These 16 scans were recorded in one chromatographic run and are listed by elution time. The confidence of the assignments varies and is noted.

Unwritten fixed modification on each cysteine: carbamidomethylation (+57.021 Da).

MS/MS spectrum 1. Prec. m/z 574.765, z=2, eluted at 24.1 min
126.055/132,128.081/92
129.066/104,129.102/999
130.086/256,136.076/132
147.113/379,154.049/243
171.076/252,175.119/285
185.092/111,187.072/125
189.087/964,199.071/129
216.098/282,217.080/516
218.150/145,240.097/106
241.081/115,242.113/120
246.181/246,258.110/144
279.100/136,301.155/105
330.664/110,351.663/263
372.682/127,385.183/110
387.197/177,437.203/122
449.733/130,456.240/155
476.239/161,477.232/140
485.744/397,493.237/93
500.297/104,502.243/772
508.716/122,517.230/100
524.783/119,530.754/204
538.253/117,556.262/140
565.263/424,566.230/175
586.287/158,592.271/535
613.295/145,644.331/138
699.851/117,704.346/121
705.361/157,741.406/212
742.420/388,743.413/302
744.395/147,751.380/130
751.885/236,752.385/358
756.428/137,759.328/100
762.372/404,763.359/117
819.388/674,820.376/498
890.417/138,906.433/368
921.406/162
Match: SGPSGGLGGSESR picked at isotope +1
Estimated confidence: probable, 90%
Other contenders: none
Residues whose order the peaks leave open: G9-S12
Assignments:
175.119,y1
592.271,y6
705.361,y7
762.372,y8
819.388,y9
906.433,y10
502.243,y11++
530.754,y12++
242.113,b3
613.295,b8
517.230,y5-H2O
372.682,y8-H2O++
493.237,y11-H2O++
565.263,precursor-H2O++

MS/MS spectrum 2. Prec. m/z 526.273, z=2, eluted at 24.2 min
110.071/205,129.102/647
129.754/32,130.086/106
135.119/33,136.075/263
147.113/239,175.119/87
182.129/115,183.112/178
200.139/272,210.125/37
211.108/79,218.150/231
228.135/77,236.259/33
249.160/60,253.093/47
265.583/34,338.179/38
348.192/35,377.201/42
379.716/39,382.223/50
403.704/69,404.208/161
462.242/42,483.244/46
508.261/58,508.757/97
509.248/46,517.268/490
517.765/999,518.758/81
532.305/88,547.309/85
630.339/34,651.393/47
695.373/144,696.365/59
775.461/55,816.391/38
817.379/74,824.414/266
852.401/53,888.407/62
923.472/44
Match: QVEYKGEAK
Estimated confidence: secure, 99%
Other contenders: none
Residues whose order the peaks leave open: G6-E7
Assignments:
147.113,y1
218.150,y2
404.208,y4
532.305,y5
695.373,y6
348.192,y6++
824.414,y7
923.472,y8
462.242,y8++
228.135,b2
129.102,y1-H2O
130.086,y1-NH3
403.704,y7-H2O++
210.125,b2-H2O
211.108,b2-NH3
816.391,b7-H2O
817.379,b7-NH3
888.407,b8-NH3
200.139,a2
517.268,precursor-H2O++
517.765,precursor-NH3++
136.075,imm Y

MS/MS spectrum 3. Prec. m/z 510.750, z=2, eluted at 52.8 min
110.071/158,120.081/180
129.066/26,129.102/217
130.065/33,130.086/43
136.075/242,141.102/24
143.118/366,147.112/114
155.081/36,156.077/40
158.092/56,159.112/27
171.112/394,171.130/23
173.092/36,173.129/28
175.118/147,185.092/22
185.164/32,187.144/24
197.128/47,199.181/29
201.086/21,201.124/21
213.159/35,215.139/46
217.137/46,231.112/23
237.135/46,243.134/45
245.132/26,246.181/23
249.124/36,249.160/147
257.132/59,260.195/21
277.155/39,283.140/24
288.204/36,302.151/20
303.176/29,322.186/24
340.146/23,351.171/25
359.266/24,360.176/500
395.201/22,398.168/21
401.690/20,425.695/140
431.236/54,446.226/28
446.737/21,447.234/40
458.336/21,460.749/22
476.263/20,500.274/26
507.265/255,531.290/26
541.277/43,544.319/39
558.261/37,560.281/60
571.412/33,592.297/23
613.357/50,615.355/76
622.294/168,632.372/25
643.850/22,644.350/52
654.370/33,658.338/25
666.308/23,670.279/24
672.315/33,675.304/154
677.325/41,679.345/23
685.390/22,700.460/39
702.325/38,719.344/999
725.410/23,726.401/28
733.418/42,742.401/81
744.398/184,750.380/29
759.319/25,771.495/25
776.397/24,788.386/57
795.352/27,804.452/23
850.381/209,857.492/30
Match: AVMPDGQFR
Estimated confidence: secure, 99%
Other contenders: none
Residues whose order the peaks leave open: A1-V2, G6-Q7
Assignments:
175.118,y1
322.186,y2
507.265,y4
622.294,y5
719.344,y6
360.176,y6++
850.381,y7
425.695,y7++
171.112,b2
302.151,b3
158.092,y1-NH3
702.325,y6-NH3
351.171,y6-H2O++
143.118,a2
398.168,int(PDGQ)
120.081,imm F

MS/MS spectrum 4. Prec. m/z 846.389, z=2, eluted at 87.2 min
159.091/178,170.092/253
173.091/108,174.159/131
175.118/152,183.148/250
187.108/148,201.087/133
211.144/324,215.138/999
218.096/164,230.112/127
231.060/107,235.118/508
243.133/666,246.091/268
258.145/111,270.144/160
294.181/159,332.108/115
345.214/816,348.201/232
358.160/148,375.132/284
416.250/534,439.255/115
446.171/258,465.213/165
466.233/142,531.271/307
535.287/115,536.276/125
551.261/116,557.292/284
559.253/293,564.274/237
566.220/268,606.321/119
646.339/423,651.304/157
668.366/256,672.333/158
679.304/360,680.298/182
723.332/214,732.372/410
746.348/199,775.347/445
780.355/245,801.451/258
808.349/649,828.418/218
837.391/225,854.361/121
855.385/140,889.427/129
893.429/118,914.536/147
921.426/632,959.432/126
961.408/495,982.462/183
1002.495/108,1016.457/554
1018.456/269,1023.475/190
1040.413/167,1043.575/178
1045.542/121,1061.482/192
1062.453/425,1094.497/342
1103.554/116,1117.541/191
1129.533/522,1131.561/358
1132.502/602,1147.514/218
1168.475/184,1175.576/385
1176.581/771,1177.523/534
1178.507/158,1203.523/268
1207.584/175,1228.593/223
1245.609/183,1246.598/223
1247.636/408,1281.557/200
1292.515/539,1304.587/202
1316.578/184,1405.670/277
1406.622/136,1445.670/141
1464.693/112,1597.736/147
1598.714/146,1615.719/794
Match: EAPILQMDQN(deam)GDFGR
Estimated confidence: outside chance, 30%
Other contenders: none
Assignments:
175.118,y1
551.261,y5
1040.413,y9
1168.475,y10
1281.557,y11
746.348,y13++
201.087,b2
173.091,a2
270.144,a3
837.391,precursor-H2O++

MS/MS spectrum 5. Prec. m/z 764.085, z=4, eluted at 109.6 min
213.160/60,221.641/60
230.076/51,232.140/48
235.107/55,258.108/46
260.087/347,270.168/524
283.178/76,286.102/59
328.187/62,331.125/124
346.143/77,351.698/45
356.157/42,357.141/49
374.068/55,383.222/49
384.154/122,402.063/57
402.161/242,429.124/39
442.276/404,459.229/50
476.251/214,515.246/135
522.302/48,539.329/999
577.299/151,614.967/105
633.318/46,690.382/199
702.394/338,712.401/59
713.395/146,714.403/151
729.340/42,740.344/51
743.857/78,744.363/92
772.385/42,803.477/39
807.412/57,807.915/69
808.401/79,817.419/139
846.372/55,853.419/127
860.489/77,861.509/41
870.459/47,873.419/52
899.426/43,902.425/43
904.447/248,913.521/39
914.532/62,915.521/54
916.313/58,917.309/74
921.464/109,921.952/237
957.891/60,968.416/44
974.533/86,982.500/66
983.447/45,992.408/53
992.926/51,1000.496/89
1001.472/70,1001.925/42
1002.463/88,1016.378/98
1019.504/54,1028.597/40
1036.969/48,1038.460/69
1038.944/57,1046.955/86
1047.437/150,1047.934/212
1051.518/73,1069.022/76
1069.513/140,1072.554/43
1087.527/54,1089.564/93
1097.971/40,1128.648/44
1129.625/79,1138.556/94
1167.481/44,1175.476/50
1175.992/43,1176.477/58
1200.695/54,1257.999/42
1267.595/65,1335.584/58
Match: SGDAAIVDM(ox)LSGKPMCVESFSDYPPLGR with a calcium ion in place of two protons (+37.947 Da); the site is not settled
Estimated confidence: outside chance, 20%
Other contenders: SGDAAIVDMLSGKPM(ox)CVESFSDYPPLGR with a calcium ion in place of two protons (+37.947 Da); the site is not settled [outside chance, 15%]
Positional isomers that this scan does not fully resolve.
Assignments (best match):
232.140,y2
442.276,y4
221.641,y4++
539.329,y5
270.168,y5++
702.394,y6
351.698,y6++
817.419,y7
904.447,y8
1051.518,y9
1138.556,y10
1267.595,y11
260.087,b3
331.125,b4
402.161,b5
515.246,b6
1176.477,b22++
1257.999,b23++
522.302,y5-NH3
384.154,b5-H2O
1167.481,b22-H2O++
213.160,int(IV)
235.107,int(SF)
258.108,int(DAA)
283.178,int(GKP)

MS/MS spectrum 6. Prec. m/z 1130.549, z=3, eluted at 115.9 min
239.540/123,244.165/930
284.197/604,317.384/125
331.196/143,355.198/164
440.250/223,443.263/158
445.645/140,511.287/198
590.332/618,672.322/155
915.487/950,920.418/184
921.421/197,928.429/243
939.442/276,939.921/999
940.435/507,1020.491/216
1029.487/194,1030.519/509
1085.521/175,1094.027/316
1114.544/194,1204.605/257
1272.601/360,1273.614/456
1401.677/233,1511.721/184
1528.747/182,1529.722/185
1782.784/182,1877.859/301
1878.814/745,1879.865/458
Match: AASSASLSNMVLAPTLQSMQQN(deam)QDPEVFAQPK
Estimated confidence: uncertain, 60%
Other contenders: AASSASLSNMVLAPTLQSMQQNQ(deam)DPEVFAQPK [outside chance, 30%]
Positional isomers that this scan does not fully resolve.
Assignments (best match):
244.165,y2
443.263,y4
590.332,y5
915.487,y8
1030.519,y9
1273.614,y11
1529.722,y13
1094.027,y19++
920.418,b10
355.198,y3-NH3
1511.721,y13-H2O
1085.521,y19-NH3++
1528.747,y28-NH3++
1114.544,b12-H2O
284.197,int(VLA)
440.250,int(PTLQ)
921.421,b10 isotope

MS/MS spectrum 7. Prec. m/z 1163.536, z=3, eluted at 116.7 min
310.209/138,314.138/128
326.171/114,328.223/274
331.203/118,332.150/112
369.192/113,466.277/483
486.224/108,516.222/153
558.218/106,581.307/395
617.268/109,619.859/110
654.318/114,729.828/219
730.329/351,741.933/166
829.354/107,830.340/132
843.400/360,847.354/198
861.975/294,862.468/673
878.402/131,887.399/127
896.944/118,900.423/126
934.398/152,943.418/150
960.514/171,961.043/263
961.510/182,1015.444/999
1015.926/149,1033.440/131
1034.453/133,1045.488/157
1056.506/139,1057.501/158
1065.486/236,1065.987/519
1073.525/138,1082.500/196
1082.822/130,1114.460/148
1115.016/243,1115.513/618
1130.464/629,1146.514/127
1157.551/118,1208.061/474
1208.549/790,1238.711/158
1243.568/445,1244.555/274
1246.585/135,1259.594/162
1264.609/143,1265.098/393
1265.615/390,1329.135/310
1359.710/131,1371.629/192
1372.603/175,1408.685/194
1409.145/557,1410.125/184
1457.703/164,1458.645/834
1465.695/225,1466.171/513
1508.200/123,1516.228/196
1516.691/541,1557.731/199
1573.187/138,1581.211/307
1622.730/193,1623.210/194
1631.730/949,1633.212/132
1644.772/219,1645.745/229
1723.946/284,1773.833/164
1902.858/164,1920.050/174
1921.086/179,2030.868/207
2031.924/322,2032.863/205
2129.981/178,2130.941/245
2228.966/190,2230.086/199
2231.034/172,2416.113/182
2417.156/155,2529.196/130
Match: LITETNCQLWVVEEQ(deam)SVSQIDGDFDDYKR
Estimated confidence: probable, 90%
Other contenders: none
Residues whose order the peaks leave open: V12-E13, G22-D23, F24-D25, Y27-R29
Assignments:
466.277,y3
581.307,y4
843.400,y6
1015.444,y8
1130.464,y9
1243.568,y10
1371.629,y11
1458.645,y12
729.828,y12++
1557.731,y13
1644.772,y14
887.399,y15++
1902.858,y16
2130.941,y18
1065.987,y18++
1115.513,y19++
2416.113,y20
1208.549,y20++
2529.196,y21
1265.098,y21++
1329.135,y22++
1409.145,y23++
1466.171,y24++
1516.691,y25++
1581.211,y26++
1631.730,y27++
328.223,b3
1073.525,b9
1259.594,b10
878.402,y15-H2O++
1622.730,y27-H2O++
1623.210,y27-NH3++
310.209,b3-H2O
943.418,b8-NH3
1056.506,b9-NH3
1157.551,precursor-H2O+++
516.222,int(NCQL)
730.329,y12++ isotope
1057.501,b9-NH3 isotope

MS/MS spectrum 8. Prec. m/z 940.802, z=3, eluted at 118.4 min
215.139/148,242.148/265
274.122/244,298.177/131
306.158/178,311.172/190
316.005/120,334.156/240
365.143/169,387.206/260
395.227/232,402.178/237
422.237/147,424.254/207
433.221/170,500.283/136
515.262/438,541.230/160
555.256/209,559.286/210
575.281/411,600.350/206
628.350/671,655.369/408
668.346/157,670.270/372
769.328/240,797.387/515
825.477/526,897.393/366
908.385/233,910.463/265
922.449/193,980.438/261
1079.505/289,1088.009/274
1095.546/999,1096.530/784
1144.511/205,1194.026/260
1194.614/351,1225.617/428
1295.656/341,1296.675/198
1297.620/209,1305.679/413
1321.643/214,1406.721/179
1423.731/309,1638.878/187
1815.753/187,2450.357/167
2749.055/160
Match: IQCLLPEQGEEVQTVGQIELCFTK picked at isotope +1
Estimated confidence: secure, 99%
Other contenders: none
Residues whose order the peaks leave open: I1-Q2, P6-E11, G16-Q17, F22-K24
Assignments:
395.227,y3
555.256,y4
668.346,y5
797.387,y6
910.463,y7
1095.546,y9
1194.614,y10
1295.656,y11
1423.731,y12
1096.530,y19++
242.148,b2
402.178,b3
515.262,b4
628.350,b5
1297.620,b11
1406.721,y12-NH3
1088.009,y19-NH3++
600.350,a5
274.122,int(CL)
387.206,int(CLL)
670.270,int(PEQGEE)

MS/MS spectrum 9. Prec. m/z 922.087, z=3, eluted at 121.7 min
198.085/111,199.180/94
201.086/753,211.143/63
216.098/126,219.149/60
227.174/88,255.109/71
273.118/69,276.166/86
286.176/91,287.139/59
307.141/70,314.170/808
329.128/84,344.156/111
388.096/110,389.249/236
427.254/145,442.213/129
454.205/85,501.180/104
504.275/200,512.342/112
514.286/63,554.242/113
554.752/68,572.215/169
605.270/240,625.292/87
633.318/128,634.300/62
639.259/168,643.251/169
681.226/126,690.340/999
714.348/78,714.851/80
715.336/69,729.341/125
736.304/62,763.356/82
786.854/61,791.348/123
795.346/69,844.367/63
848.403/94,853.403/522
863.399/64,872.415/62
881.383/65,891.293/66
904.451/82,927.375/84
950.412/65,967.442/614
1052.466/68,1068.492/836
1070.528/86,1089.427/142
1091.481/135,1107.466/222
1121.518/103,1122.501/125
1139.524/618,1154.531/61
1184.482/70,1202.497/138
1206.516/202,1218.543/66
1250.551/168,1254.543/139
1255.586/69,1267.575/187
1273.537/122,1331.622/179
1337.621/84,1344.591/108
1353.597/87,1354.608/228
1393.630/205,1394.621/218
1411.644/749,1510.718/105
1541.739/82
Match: AEILSNW(diox)NM(ox)FVGSQATNYGEDLTR
Estimated confidence: probable, 85%
Other contenders: none
Residues whose order the peaks leave open: A1-E2, N6-M9, T23-R24
Assignments:
276.166,y2
389.249,y3
504.275,y4
633.318,y5
690.340,y6
853.403,y7
967.442,y8
1068.492,y9
1139.524,y10
1267.575,y11
634.300,y11++
1354.608,y12
1411.644,y13
1510.718,y14
201.086,b2
314.170,b3
427.254,b4
514.286,b5
1107.466,b9
1254.543,b10
1353.597,b11
950.412,y8-NH3
1121.518,y10-H2O
1122.501,y10-NH3
1250.551,y11-NH3
625.292,y11-H2O++
1394.621,y13-NH3
286.176,a3
198.085,int(SQ-H2O)
199.180,int(IL-CO)
216.098,int(SQ)
227.174,int(IL)
255.109,int(GSQ-H2O)
273.118,int(GSQ)
344.156,int(GSQA)

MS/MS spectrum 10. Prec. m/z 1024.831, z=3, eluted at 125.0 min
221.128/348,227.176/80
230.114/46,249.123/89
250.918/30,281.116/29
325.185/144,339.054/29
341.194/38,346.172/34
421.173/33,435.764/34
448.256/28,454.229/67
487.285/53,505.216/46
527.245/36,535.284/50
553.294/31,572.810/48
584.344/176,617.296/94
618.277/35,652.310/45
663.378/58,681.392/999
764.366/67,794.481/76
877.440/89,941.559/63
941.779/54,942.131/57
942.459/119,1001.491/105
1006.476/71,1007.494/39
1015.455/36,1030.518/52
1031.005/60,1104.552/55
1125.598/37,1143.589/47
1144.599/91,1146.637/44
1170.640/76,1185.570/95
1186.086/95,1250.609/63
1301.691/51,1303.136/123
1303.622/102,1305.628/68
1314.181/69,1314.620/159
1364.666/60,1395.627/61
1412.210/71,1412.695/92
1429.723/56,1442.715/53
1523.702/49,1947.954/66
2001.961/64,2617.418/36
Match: TFPVQEYFLEDCIQ(deam)MTQFIPPPKDK
Estimated confidence: favoured, 75%
Other contenders: TFPVQEYFLEDCIQMTQFIPPPKDK picked at isotope +1 [outside chance, 10%]; TFPVQ(deam)EYFLEDCIQMTQFIPPPKDK [outside chance, 5%]
Assignments (best match):
487.285,y4
584.344,y5
681.392,y6
341.194,y6++
794.481,y7
941.559,y8
1170.640,y10
1301.691,y11
1947.954,y16
1031.005,y17++
1104.552,y18++
1186.086,y19++
1250.609,y20++
1314.620,y21++
1412.695,y23++
249.123,b2
346.172,b3
663.378,y6-H2O
1305.628,y21-H2O++
221.128,a2
230.114,int(TQ)
325.185,int(PVQ)
421.173,int(QEY)
454.229,int(PVQE)
535.284,int(PPPKD)
617.296,int(PVQEY)
764.366,int(PVQEYF)

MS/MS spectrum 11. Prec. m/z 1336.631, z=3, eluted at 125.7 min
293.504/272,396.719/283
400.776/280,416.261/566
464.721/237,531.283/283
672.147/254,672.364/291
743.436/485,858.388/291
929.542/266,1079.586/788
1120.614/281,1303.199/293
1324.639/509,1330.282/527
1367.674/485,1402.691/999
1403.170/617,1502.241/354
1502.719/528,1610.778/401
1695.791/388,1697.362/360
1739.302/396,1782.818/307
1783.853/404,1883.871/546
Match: QLNSSSGNTDAQAEEDERAQESQIDFLNSVIVDLQR picked at isotope +1
Estimated confidence: favoured, 80%
Other contenders: QLN(deam)SSSGNTDAQAEEDERAQESQIDFLNSVIVDLQR [outside chance, 10%]
The 1 Da shift has two readings: isotope or deamidation.
Assignments (best match):
416.261,y3
531.283,y4
743.436,y6
929.542,y8
1402.691,y24++
1502.241,y26++
1695.791,y30++
1739.302,y31++
1782.818,y32++
1330.282,precursor-H2O+++

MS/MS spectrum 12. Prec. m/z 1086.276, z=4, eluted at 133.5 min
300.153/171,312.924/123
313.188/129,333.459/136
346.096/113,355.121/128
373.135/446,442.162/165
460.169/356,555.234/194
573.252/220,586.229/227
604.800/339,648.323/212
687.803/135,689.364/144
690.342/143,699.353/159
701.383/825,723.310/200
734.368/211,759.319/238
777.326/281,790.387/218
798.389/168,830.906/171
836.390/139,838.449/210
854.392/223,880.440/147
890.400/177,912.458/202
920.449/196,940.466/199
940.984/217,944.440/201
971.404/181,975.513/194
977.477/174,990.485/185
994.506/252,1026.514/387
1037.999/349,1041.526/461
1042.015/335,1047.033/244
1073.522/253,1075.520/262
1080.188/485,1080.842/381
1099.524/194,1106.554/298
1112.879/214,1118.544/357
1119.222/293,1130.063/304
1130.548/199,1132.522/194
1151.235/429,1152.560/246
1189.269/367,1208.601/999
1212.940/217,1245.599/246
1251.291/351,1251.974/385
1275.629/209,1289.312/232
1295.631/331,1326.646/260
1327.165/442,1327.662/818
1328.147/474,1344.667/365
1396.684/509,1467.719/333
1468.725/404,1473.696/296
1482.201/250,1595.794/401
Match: DSSTSLDAIVEFLNYHNEVDIVGN(deam)IQATSPCLHPTDLQK
Estimated confidence: uncertain, 40%
Other contenders: DSSTSLDAIVEFLNYHNEVDIVGNIQATSPCLHPTDLQK picked at isotope +1 [outside chance, 20%]; DSSTSLDAIVEFLNYHN(deam)EVDIVGNIQATSPCLHPTDLQK [outside chance, 15%]
Assignments (best match):
701.383,y6
838.449,y7
1208.601,y10
604.800,y10++
1295.631,y11
648.323,y11++
1396.684,y12
1467.719,y13
734.368,y13++
1595.794,y14
798.389,y14++
912.458,y16++
990.485,y18++
1047.033,y19++
1275.629,y23++
1026.514,y27+++
1075.520,y28+++
1118.544,y29+++
1189.269,y31+++
1212.940,y32+++
1251.291,y33+++
777.326,b8
890.400,b9
1473.696,b27++
690.342,y12-NH3++
373.135,b4-H2O
460.169,b5-H2O
573.252,b6-H2O
759.319,b8-H2O
300.153,int(LDA)
313.188,int(IQA)
1468.725,y13 isotope

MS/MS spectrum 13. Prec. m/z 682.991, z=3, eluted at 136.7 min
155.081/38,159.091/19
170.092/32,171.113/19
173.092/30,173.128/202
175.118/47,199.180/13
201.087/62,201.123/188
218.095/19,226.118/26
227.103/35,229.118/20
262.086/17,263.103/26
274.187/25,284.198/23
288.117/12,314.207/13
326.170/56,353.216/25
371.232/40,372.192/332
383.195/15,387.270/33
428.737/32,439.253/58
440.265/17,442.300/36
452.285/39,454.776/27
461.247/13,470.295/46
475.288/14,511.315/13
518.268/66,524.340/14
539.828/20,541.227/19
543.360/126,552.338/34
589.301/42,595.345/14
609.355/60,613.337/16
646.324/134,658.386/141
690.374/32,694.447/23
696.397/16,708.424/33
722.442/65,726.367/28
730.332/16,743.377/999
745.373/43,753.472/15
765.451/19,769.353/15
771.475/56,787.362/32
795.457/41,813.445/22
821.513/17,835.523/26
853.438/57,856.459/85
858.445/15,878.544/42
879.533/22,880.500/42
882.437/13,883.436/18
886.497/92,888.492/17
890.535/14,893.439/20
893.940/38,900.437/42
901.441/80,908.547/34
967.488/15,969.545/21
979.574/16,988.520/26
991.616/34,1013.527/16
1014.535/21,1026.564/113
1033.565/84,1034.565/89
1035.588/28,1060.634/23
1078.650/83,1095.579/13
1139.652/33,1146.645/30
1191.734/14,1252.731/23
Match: unidentified

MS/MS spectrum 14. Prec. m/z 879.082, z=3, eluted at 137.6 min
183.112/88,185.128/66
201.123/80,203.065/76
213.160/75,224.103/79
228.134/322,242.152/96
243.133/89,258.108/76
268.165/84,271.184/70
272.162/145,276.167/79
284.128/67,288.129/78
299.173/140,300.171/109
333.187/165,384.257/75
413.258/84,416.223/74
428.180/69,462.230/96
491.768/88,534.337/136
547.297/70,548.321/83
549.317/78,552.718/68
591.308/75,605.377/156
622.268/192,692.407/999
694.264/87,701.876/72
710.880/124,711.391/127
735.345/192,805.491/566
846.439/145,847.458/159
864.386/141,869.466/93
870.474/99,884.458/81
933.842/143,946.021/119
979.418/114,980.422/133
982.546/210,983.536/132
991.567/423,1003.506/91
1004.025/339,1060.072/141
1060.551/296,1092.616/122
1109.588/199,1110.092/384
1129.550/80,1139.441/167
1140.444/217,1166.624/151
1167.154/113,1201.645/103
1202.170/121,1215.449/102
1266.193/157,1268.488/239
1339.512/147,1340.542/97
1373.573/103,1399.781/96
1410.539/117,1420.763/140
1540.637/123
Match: TAVLQDLGALIEAAECDELCEGTR picked at isotope +1
Estimated confidence: secure, 98%
Other contenders: none
Residues whose order the peaks leave open: T1-V3, L4-A9, I11-E12, T23-R24
Assignments:
276.167,y2
333.187,y3
462.230,y4
622.268,y5
735.345,y6
864.386,y7
979.418,y8
1139.441,y9
1268.488,y10
1339.512,y11
1410.539,y12
272.162,b3
869.466,b9
982.546,b10
870.474,b9 isotope
980.422,y8 isotope
1140.444,y9 isotope

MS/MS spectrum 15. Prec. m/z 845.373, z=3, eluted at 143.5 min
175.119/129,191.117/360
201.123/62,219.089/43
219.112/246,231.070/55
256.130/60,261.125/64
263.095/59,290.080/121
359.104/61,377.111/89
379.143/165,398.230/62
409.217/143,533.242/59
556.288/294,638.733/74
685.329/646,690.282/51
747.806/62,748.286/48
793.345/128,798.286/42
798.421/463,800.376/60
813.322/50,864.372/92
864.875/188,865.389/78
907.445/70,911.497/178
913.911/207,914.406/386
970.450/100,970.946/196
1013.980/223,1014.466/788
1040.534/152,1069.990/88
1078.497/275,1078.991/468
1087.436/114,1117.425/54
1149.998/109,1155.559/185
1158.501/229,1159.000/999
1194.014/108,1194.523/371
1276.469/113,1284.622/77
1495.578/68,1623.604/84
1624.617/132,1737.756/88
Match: FACESIVEEYEDELIEFFSR + a sodium ion in place of a proton (+21.982 Da) (site open)
Estimated confidence: probable, 90%
Other contenders: none
Assignments:
175.119,y1
409.217,y3
556.288,y4
685.329,y5
798.421,y6
911.497,y7
1040.534,y8
1155.559,y9
1284.622,y10
864.372,y13++
913.911,y14++
970.450,y15++
1013.980,y16++
1078.497,y17++
1158.501,y18++
1194.014,y19++
219.112,b2
379.143,b3
1087.436,b9
1623.604,b13
1069.990,y17-NH3++
1149.998,y18-NH3++
690.282,b6-H2O
191.117,a2
201.123,int(SI)
290.080,int(CE)
359.104,int(CES-H2O)
377.111,int(CES)
864.875,y13++ isotope
914.406,y14++ isotope
970.946,y15++ isotope
1078.991,y17++ isotope
1624.617,b13 isotope

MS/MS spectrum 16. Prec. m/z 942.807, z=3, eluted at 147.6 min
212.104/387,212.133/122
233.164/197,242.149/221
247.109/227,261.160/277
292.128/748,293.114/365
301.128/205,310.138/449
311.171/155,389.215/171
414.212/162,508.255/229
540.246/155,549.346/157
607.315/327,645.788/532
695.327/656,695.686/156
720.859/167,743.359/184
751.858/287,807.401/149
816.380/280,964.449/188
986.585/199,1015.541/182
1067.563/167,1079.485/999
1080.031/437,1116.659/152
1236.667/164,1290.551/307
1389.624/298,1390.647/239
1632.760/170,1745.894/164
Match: DAAHLVNQDDPNVLEIWNLVFIQY
Estimated confidence: probable, 90%
Other contenders: none
Residues whose order the peaks leave open: D1-L5, N7-D9, P11-N12, I16-I22, Q23-Y24
Assignments:
310.138,y2
508.255,b5
607.315,b6
964.449,b9
1079.485,b10
540.246,b10++
1290.551,b12
645.788,b12++
1389.624,b13
695.327,b13++
751.858,b14++
816.380,b15++
292.128,y2-H2O
293.114,y2-NH3
743.359,b14-NH3++
212.104,int(PN)
233.164,int(FI-CO)
242.149,int(IQ)
261.160,int(FI)
301.128,int(WN)
311.171,int(PNV)
389.215,int(FIQ)
414.212,int(IWN)

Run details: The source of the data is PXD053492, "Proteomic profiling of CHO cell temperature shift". Organism: Cricetulus griseus. Sample details: strain: CHO-K1 (monoclonal antibody producing); material: cells; medium: SFM-II; treatment: 37 °C (no shift). The digestion used trypsin. The fragmentation method was HCD, and the measurements were made on Orbitrap Eclipse.